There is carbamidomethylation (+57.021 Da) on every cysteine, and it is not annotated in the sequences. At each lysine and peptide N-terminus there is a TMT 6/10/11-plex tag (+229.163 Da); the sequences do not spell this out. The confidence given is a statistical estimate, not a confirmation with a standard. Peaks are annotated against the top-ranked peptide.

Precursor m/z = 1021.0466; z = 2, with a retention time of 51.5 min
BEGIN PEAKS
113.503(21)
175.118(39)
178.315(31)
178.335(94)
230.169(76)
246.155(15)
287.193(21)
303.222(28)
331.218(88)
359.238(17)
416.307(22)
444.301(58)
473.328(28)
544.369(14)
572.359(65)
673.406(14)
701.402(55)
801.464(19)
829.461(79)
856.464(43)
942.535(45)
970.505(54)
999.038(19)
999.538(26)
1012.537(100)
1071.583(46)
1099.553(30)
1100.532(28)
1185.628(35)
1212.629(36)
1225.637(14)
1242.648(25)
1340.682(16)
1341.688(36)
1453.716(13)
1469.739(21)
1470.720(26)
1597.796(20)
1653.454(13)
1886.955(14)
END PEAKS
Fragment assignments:
y1 +R: 175.118
y2 +A: 246.155
y3 +L: 359.238
y8: 856.464
y9 +N: 970.505
y10 +E: 1099.553
y11 +L: 1212.629
y12 +Q: 1340.682
y13 +E: 1469.739
y14 +Q: 1597.796
b1 +T: 331.218
b2 +L: 444.301
b3 +Q: 572.359
b4 +E: 701.402
b5 +Q: 829.461
b6 +L: 942.535
b7 +E: 1071.583
b8 +N: 1185.628
b9 +G: 1242.648
a1: 303.222
a2: 416.307
a3: 544.369
a4: 673.406
a5: 801.464
prec-17^2+: 1012.537
tag ion: 230.169
Rank 1: TLQEQLENGPNTQLAR [confident]
Share of listed intensity explained: 73%
Bonds covered: 12 of 15
Protein: Ribosome-binding protein 1 (RRBP1, Q9P2E9)
Protein positions: 782-797
Taxon: Homo sapiens
Observed mass: 2040.079 Da
Order not shown by the fragments: P10-Q13

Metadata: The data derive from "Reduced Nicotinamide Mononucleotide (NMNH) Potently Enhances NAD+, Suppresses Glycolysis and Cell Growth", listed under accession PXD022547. The sample originates from Homo sapiens. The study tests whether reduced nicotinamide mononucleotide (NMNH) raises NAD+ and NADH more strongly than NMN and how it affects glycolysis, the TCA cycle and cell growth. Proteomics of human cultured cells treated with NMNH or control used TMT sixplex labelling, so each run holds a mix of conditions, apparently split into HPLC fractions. Sample conditions: material: cultured cells. The protease here was trypsin. Fragment spectra were generated by HCD and measured on Orbitrap Fusion Lumos.